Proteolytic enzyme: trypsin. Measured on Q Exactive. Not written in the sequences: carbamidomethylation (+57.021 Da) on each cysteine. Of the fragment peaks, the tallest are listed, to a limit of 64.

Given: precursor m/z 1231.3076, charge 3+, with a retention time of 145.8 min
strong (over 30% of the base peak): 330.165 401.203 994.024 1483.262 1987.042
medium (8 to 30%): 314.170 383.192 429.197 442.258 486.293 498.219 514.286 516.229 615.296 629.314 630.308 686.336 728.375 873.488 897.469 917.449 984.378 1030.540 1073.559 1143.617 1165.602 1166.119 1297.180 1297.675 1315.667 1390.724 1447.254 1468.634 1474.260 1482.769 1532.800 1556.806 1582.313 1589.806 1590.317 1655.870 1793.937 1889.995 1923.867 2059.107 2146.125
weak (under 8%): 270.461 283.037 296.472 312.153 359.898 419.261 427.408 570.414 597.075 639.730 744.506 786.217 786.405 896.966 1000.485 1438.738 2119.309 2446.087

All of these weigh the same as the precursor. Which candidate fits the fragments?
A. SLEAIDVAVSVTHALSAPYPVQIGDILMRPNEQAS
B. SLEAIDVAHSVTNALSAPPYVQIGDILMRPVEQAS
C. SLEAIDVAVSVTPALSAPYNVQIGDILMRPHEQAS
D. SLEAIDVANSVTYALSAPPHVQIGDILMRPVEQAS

D - SLEAIDVANSVTYALSAPPHVQIGDILMRPVEQAS.

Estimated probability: 0.99
Peak assignments:
ion	m/z
y6	630.308
y7 +R	786.405
y8 +M	917.449
y9 +L	1030.540
y10 +I	1143.617
y12 +GD	1315.667
y14 +QI	1556.806
y15 +V	1655.870
y16(2+) +H	896.966
y17 +P	1889.995
y18 +P	1987.042
y18(2+)	994.024
y24(2+)	1297.180
y27(2+) +NSV	1447.254
y28(2+) +A	1482.769
y30(2+) +DV	1589.806
b3 +SLE	330.165
b4 +A	401.203
b5 +I	514.286
b6 +D	629.314
b7 +V	728.375
b10 +ANS	1000.485
b34(2+)	1793.937
y5-NH3	516.229
y12-H2O	1297.675
y27-NH3(2+)	1438.738
y28-NH3(2+)	1474.260
b3-H2O	312.153
b4-H2O	383.192
a5	486.293
internal LEA	314.170
internal EAID	429.197
y16(2+) isotope	897.469
y28(2+) isotope	1483.262
y30(2+) isotope	1590.317